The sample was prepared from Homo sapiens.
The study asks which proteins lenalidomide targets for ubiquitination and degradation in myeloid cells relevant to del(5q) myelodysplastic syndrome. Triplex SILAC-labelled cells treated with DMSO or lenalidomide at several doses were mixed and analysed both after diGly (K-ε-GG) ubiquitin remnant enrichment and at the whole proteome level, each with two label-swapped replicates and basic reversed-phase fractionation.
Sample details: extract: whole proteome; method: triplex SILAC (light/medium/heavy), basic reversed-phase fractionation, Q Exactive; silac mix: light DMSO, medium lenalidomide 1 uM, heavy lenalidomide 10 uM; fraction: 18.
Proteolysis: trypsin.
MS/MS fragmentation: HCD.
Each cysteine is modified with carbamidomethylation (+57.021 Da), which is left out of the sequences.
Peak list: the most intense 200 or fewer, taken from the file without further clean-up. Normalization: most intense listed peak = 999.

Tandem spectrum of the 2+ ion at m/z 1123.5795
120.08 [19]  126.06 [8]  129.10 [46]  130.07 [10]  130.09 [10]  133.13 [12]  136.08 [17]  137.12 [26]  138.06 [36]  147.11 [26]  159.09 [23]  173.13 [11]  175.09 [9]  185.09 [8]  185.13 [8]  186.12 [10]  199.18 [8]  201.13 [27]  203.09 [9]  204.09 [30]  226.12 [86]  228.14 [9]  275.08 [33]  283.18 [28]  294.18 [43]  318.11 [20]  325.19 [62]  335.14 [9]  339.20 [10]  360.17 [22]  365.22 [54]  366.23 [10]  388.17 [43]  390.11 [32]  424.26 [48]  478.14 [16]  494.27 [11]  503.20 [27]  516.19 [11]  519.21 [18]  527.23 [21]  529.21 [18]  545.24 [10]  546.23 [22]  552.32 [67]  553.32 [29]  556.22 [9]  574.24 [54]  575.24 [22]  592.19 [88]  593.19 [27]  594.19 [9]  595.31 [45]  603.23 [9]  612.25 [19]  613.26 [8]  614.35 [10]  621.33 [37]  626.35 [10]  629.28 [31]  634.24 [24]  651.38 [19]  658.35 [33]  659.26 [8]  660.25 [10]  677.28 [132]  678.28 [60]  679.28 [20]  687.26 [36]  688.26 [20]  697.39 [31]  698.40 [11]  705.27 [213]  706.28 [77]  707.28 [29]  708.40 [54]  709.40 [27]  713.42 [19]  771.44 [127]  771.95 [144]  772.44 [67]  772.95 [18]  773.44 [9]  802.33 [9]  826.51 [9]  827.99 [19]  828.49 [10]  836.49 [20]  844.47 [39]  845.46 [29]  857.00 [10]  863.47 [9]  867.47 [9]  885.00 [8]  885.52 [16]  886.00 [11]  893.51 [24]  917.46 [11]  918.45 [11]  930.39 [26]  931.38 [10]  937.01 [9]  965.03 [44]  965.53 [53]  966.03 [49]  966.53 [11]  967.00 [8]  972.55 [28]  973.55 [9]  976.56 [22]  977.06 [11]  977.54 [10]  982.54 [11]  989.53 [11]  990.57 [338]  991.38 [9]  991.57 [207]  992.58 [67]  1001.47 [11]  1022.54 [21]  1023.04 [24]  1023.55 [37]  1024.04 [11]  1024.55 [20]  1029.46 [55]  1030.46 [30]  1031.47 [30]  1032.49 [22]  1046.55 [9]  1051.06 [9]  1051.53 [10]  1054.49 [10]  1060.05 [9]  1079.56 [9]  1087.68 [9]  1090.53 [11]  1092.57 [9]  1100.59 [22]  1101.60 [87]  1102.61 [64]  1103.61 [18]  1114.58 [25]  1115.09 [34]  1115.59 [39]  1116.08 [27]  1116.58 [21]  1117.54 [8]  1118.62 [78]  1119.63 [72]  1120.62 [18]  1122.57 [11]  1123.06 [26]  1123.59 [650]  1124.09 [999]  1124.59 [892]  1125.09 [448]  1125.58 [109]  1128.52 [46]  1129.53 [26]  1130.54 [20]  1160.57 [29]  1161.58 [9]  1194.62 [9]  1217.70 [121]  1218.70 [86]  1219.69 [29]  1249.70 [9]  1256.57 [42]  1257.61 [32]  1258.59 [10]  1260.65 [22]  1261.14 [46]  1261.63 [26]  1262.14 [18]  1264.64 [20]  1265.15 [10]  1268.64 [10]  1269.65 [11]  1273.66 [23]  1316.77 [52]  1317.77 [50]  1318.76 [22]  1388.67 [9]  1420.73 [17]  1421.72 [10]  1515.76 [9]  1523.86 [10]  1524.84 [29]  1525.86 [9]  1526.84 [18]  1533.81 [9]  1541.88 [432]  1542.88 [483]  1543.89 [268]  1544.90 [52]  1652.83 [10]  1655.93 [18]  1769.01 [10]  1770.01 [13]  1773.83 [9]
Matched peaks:
147.11: y(1) +K
294.18: y(2) +F
365.22: y(3) +A
494.27: y(4) +E
595.31: y(5) +T
708.40: y(6) +L
836.49: y(7) +K
893.51: y(8) +G
990.57: y(9) +P
1118.62: y(10) +Q
1217.70: y(11) +V
1316.77: y(12) +V
1541.88: y(14) +PQ
771.44: y(14)^2+
827.99: y(15)^2+ +L
1769.01: y(17) +GG
885.00: y(17)^2+
965.03: y(18)^2+ +C
1022.54: y(19)^2+ +D
203.09: b(2) +MA
318.11: b(3) +D
478.14: b(4) +C
592.19: b(6) +GG
705.27: b(7) +L
802.33: b(8) +P
930.39: b(9) +Q
1029.46: b(10) +V
1128.52: b(11) +V
1256.57: b(12) +Q
129.10: y(1)-18
130.09: y(1)-17
972.55: y(9)-18
1101.60: y(10)-17
1523.86: y(14)-18
1524.84: y(14)-17
687.26: b(7)-18
175.09: a(2)
677.28: a(7)
1001.47: a(10)
1114.58: precursor-18^2+
186.12: internal GK
226.12: internal PQ
228.14: internal QV
275.08: internal CGG
283.18: internal PGK
325.19: internal PQV
339.20: internal LPQ
388.17: internal CGGL
390.11: internal DCGG
424.26: internal PQVV
552.32: internal PQVVQ
626.35: internal PGKLTE
120.08: immonium F
366.23: y(3) M+1
553.32: internal PQVVQ M+1
593.19: b(6) M+1
594.19: b(6) M+2
678.28: a(7) M+1
688.26: b(7)-18 M+1
706.28: b(7) M+1
707.28: b(7) M+2
709.40: y(6) M+1
771.95: y(14)^2+ M+1
772.44: y(14)^2+ M+2
772.95: y(14)^2+ M+3
828.49: y(15)^2+ M+1
931.38: b(9) M+1
965.53: y(18)^2+ M+1
966.03: y(18)^2+ M+2
966.53: y(18)^2+ M+3
973.55: y(9)-18 M+1
991.57: y(9) M+1
992.58: y(9) M+2
1023.04: y(19)^2+ M+1
1023.55: y(19)^2+ M+2
1030.46: b(10) M+1
1102.61: y(10)-17 M+1
1103.61: y(10)-17 M+2
1115.09: precursor-18^2+ M+1
1115.59: precursor-18^2+ M+2
1116.08: precursor-18^2+ M+3
1119.63: y(10) M+1
1129.53: b(11) M+1
1130.54: b(11) M+2
1218.70: y(11) M+1
1542.88: y(14) M+1
1543.89: y(14) M+2
1544.90: y(14) M+3
1770.01: y(17) M+1
Proposed peptide: MADCGGLPQVVQPGKLTEAFK (prob. 0.99)
Modifications: only the fixed ones; Elemental formula: C98H160N26O30S2; Monoisotopic mass: 2245.1235 Da; Mass error: +9.3 ppm; Backbone bonds with an ion: 18 of 20; From protein: Protein NDRG3 (NDRG3, Q9UGV2); Protein positions: 287-307; Order not shown by the fragments: M1-A2